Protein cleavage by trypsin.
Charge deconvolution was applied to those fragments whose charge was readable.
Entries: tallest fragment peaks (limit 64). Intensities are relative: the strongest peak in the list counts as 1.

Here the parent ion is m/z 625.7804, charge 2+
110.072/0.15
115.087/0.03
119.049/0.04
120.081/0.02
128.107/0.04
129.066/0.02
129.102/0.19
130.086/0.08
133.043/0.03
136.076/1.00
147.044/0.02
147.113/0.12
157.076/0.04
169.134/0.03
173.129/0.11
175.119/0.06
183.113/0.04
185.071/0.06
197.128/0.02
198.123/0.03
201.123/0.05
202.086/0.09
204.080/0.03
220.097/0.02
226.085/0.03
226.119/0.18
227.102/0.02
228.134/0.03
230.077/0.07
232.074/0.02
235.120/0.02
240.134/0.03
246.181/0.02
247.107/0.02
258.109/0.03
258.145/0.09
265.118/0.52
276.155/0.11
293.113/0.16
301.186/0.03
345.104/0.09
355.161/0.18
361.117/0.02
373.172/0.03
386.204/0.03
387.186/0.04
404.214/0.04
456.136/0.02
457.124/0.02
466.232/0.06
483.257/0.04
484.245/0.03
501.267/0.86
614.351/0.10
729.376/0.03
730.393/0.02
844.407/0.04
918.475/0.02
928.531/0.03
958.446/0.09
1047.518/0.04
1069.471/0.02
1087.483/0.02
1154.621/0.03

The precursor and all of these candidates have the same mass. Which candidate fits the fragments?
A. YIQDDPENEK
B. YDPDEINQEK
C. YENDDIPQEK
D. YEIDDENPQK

C = YENDDIPQEK.

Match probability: 0.99
Peak assignments:
129.102  y1-H2O
130.086  y1-NH3
136.076  Imm-Y
147.113  y1
198.123  int. PQ-CO
226.119  int. PQ
230.077  int. ND
258.109  int. QE
258.145  y2-H2O
265.118  a2
276.155  y2
293.113  b2
345.104  int. NDD
355.161  int. PQE
386.204  y3-H2O
387.186  y3-NH3
404.214  y3
483.257  y4-H2O
484.245  y4-NH3
501.267  y4
614.351  y5
729.376  y6
844.407  y7
958.446  y8
1069.471  y9-H2O
1087.483  y9